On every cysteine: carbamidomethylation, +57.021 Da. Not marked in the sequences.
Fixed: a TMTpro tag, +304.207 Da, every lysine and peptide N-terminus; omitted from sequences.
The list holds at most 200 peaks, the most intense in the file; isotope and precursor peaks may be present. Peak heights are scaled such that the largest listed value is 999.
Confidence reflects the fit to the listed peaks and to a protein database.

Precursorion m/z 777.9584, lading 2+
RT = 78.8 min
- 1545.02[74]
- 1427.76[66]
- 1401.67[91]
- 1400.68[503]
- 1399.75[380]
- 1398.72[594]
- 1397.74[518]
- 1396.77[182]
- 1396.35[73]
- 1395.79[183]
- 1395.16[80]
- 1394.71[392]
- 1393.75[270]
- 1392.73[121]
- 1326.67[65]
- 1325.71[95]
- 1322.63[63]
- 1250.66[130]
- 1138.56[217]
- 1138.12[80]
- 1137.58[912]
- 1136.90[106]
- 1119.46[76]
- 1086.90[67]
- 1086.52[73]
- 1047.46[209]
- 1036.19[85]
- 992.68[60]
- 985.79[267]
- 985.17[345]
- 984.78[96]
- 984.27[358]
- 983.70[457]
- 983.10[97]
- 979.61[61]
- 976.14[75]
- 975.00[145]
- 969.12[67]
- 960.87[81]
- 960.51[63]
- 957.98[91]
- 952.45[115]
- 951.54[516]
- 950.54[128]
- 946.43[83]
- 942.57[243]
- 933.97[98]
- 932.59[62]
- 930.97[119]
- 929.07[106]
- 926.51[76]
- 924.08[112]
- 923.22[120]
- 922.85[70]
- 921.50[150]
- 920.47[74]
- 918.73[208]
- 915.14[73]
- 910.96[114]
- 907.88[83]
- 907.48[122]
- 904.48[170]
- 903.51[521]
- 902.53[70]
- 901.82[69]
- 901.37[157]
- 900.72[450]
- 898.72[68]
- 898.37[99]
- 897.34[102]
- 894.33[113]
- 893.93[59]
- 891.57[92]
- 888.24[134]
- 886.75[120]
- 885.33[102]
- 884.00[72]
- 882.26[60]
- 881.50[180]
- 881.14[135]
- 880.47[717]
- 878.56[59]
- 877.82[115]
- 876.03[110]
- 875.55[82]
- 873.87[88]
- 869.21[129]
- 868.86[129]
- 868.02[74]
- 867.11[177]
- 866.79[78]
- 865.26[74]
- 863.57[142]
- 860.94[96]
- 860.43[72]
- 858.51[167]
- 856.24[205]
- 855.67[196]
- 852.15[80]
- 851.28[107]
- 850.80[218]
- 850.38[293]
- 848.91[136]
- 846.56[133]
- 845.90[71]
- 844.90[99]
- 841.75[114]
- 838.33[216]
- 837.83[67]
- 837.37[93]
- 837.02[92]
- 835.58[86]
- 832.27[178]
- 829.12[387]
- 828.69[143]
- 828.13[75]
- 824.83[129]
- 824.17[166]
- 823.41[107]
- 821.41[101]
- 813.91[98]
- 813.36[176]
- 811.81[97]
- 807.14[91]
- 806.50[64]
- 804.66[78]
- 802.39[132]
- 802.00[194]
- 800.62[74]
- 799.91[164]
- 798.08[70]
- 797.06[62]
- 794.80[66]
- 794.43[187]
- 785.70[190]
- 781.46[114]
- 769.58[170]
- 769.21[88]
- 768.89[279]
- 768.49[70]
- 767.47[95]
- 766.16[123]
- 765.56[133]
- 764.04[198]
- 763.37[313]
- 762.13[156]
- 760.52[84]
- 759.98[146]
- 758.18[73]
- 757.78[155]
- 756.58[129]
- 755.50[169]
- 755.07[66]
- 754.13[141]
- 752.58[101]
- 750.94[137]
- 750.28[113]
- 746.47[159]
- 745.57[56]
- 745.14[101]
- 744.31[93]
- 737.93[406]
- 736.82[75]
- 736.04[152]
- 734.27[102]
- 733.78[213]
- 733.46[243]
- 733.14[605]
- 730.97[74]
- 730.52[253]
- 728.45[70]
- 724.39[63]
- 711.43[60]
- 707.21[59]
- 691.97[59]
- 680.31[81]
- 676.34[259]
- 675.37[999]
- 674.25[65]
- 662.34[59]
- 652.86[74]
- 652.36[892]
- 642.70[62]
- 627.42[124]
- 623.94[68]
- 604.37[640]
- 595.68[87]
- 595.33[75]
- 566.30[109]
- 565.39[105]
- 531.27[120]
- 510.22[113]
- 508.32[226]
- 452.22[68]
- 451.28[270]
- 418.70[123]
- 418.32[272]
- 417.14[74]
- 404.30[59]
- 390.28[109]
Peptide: LWAVEGSGK (0.99)
PTMs: only the fixed ones | Chemical formula: C59[13C]14H117N13[15N]4O19 | Calculated mass: 1553.9063 Da | Precursor mass error: -2.6 ppm | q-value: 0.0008 | Stretches of unproven order: none
Peak annotations:
390.28,a1
418.32,b1
451.28,y1
452.22,y1 isotope
508.32,y2
595.33,y3
604.37,b2
652.36,y4
675.37,b3
676.34,b3 isotope
768.89,precursor-H2O 2+
781.46,y5
880.47,y6
903.51,b5
904.48,b5 isotope
951.54,y7
952.45,y7 isotope
960.51,b6
1047.46,b7
1086.52,b8-H2O
1137.58,y8

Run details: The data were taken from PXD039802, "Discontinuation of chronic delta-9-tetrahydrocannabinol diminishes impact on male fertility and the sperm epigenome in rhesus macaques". Species sampled: Macaca mulatta. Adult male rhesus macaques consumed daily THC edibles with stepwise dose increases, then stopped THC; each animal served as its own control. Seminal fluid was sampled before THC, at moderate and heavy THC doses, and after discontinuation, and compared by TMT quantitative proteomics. Sample conditions: run type: fraction series; material: seminal fluid; mixed conditions: pre-THC, moderate THC, heavy THC and post-discontinuation samples plus pooled reference. The digestion used trypsin. Spectra from Orbitrap Fusion. Fragment tolerance: 0.5 m/z.